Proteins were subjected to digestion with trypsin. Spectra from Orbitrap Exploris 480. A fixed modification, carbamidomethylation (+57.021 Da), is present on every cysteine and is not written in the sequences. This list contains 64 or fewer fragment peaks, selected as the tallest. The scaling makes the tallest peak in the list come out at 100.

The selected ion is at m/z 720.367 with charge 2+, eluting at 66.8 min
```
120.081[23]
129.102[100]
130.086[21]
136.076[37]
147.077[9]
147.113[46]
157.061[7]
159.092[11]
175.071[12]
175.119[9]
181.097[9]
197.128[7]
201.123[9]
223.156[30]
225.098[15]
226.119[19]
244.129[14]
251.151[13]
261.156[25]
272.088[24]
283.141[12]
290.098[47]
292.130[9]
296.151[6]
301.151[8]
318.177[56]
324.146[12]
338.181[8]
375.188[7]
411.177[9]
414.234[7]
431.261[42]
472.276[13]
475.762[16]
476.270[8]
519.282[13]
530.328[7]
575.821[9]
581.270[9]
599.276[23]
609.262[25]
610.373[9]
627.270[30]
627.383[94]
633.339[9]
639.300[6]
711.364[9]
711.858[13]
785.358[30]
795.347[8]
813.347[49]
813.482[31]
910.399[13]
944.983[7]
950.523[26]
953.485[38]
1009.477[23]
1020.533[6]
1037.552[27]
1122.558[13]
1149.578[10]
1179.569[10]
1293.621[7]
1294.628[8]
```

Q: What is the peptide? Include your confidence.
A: SSDLSHWPVLGNK 99%

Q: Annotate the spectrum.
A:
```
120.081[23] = ?
129.102[100] = y1-H2O
130.086[21] = y1-NH3
136.076[37] = ?
147.077[9] = a2
147.113[46] = y1
157.061[7] = b2-H2O
159.092[11] = Imm-W
175.071[12] = b2
175.119[9] = ?
181.097[9] = ?
197.128[7] = PV internal
201.123[9] = LS internal
223.156[30] = ?
225.098[15] = SH internal
226.119[19] = ?
244.129[14] = y2-NH3
251.151[13] = ?
261.156[25] = y2
272.088[24] = b3-H2O
283.141[12] = ?
290.098[47] = b3
292.130[9] = ?
296.151[6] = HW-CO internal
301.151[8] = y3-NH3
318.177[56] = y3
324.146[12] = HW internal
338.181[8] = LSH internal
375.188[7] = ?
411.177[9] = SHW internal
414.234[7] = y4-NH3
431.261[42] = y4
472.276[13] = ?
475.762[16] = y8²⁺
476.270[8] = ?
519.282[13] = y9²⁺
530.328[7] = y5
575.821[9] = y10²⁺
581.270[9] = ?
599.276[23] = a6
609.262[25] = b6-H2O
610.373[9] = ?
627.270[30] = b6
627.383[94] = y6
633.339[9] = y11²⁺
639.300[6] = ?
711.364[9] = p-H2O²⁺
711.858[13] = p-NH3²⁺
785.358[30] = a7
795.347[8] = b7-H2O
813.347[49] = b7
813.482[31] = ?
910.399[13] = b8
944.983[7] = ?
950.523[26] = y8
953.485[38] = ?
1009.477[23] = b9
1020.533[6] = y9-NH3
1037.552[27] = y9
1122.558[13] = b10
1149.578[10] = ?
1179.569[10] = b11
1293.621[7] = b12
1294.628[8] = b12 13C
```

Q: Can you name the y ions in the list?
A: y1, y2, y3, y4, y5, y6, y8, y9, y10 and y11.